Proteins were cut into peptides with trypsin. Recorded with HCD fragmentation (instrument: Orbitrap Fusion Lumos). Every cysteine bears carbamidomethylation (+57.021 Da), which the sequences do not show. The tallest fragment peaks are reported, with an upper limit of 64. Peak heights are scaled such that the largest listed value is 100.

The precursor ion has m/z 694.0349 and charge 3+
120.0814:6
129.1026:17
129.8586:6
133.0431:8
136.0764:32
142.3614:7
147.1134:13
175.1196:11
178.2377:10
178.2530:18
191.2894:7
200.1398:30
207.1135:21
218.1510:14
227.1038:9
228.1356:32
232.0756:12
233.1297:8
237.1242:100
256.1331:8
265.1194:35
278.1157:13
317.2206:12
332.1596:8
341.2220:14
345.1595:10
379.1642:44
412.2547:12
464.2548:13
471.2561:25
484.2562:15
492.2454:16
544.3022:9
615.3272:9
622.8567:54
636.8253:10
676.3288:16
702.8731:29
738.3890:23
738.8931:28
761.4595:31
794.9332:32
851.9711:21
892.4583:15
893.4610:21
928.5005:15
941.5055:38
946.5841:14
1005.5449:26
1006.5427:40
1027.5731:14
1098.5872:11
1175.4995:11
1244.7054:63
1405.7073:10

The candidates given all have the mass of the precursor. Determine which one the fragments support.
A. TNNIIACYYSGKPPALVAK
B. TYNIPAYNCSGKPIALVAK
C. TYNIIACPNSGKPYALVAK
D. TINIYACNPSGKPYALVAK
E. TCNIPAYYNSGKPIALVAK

C fits best.

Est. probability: 0.99
Peak annotations:
- 147.1134: y1
- 218.1510: y2
- 317.2206: y3
- 761.4595: y7
- 946.5841: y9
- 1244.7054: y12
- 622.8567: y12²⁺
- 702.8731: y13²⁺
- 738.3890: y14²⁺
- 794.9332: y15²⁺
- 265.1194: b2
- 379.1642: b3
- 492.2454: b4
- 129.1026: y1-H2O
- 200.1398: y2-H2O
- 237.1242: a2
- 464.2548: a4
- 228.1356: int NI
- 232.0756: int AC
- 278.1157: int YN
- 332.1596: int PYA
- 341.2220: int NII
- 345.1595: int IAC
- 412.2547: int NIIA
- 484.2562: int PNSGK
- 133.0431: imm. C(cam)
- 136.0764: imm. Y
- 738.8931: y14²⁺ 13C